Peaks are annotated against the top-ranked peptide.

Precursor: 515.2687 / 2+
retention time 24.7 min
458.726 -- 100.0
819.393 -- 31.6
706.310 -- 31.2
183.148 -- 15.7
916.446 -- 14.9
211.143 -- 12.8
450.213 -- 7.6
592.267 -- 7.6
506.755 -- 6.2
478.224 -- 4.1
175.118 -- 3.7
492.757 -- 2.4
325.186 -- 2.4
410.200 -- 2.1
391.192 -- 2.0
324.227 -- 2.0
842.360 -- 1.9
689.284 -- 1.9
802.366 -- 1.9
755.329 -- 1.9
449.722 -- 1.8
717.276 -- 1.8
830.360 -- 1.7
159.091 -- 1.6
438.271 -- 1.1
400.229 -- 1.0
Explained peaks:
y1: 175.118
a2: 183.148
b2: 211.143
b3: 324.227
internal-PLN: 325.186
y3: 391.192
y7 2+: 410.200
b4: 438.271
y8-H2O 2+: 449.722
y8-NH3 2+: 450.213
y8 2+: 458.726
y4: 478.224
precursor-NH3 2+: 506.755
y5: 592.267
y6-NH3: 689.284
y6: 706.310
y7-NH3: 802.366
y7: 819.393
y8: 916.446
Suggested sequence: LPLNNSSER - very strong, 99%
Modifications: none
Monoisotopic mass: 1028.5251 Da
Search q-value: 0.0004
Measured neutral mass: 1028.523 Da
Order taken from the database: S7-E8

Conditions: Organisms in this study: Yarrowia lipolytica and Rhodotorula toruloides. The peptides result from digestion with trypsin. Method used for fragmentation: HCD.